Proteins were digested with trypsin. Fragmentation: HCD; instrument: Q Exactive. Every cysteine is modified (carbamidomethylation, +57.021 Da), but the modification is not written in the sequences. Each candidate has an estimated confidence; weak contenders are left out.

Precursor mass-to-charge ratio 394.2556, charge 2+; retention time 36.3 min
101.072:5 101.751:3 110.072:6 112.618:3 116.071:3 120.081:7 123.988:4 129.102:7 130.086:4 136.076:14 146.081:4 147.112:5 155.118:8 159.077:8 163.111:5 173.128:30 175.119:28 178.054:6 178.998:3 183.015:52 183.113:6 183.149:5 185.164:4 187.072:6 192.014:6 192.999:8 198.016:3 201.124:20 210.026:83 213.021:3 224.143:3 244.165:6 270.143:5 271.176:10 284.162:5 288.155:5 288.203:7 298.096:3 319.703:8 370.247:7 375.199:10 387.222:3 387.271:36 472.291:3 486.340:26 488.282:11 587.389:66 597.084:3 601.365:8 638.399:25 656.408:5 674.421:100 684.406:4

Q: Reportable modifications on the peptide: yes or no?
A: Modifications to report: none.

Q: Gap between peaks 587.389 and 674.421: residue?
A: Delta = 87.032; match: serine (S) (residue mass 87.032).

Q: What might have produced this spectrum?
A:
  ISTVVIR, 0.99

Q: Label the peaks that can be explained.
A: y1 at 175.119, y2 at 288.203, y3 at 387.271, y4 at 486.340, y5 at 587.389, y6 at 674.421, b2 at 201.124, y2-NH3 at 271.176, y3-NH3 at 370.247, y6-H2O at 656.408, b2-H2O at 183.113, b3-H2O at 284.162, a2 at 173.128, int STV-H2O at 270.143, int STV at 288.155, int STVV at 387.222

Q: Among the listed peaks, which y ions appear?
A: y1, y2, y3, y4, y5 and y6.

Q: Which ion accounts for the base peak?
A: It is y6 at m/z 674.421: the last 6 residues (STVVIR), charge 1+.

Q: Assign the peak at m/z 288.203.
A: The peak at m/z 288.203 belongs to y2, i.e. the last 2 residues (IR), charge 1+.

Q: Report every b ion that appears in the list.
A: b2.